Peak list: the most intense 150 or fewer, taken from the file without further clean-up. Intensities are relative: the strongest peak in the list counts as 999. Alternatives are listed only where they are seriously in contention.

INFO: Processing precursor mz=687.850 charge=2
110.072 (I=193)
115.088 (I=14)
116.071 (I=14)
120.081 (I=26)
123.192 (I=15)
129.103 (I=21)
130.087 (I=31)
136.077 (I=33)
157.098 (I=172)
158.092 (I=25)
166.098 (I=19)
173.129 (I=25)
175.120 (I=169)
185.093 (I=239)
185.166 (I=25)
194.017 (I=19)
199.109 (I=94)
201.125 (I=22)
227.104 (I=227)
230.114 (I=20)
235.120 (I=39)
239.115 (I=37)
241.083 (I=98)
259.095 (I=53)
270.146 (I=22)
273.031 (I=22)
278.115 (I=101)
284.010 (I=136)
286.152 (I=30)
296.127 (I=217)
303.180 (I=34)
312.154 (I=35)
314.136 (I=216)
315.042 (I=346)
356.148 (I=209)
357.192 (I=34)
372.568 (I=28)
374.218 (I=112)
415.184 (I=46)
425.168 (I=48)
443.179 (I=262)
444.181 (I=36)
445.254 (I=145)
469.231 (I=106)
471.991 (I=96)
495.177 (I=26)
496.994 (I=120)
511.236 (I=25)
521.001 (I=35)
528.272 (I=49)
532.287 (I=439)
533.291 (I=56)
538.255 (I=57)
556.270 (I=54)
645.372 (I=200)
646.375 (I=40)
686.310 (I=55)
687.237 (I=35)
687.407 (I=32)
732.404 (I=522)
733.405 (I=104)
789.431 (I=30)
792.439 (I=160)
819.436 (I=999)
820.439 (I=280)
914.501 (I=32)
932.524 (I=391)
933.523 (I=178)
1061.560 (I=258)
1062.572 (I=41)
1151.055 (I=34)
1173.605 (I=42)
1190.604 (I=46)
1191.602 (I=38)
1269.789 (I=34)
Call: SPEELSSLSAAQR
Reliability: high, 99%
Close rivals: none in contention
Backbone bonds with an ion: 11 of 12
Source protein: Zinc finger imprinted 2 (ZIM2, Q9NZV7)
Position in protein: 186-198
Protein's organism: Homo sapiens
Residues whose order the peaks leave open: S1-P2
Marked peaks: 157.098 a2, 158.092 y1-NH3, 173.129 internal LS-CO, 175.120 y1, 185.093 b2, 199.109 internal PE-CO, 201.125 internal LS, 227.104 internal PE, 230.114 internal SAA, 241.083 internal EE-H2O, 259.095 internal EE, 286.152 y2-NH3, 296.127 b3-H2O, 303.180 y2, 314.136 b3, 356.148 internal PEE, 357.192 y3-NH3, 374.218 y3, 415.184 a4, 425.168 b4-H2O, 443.179 b4, 444.181 b4 M+1, 445.254 y4, 469.231 internal PEEL, 528.272 a5, 532.287 y5, 533.291 y5 M+1, 538.255 b5-H2O, 556.270 b5, 645.372 y6, 646.375 y6 M+1, 732.404 y7, 733.405 y7 M+1, 819.436 y8, 820.439 y8 M+1, 914.501 y9-H2O, 932.524 y9, 933.523 y9 M+1, 1061.560 y10, 1062.572 y10 M+1, 1190.604 y11, 1191.602 y11 M+1

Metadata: The origin of the sample is Homo sapiens. The fragmentation method was HCD.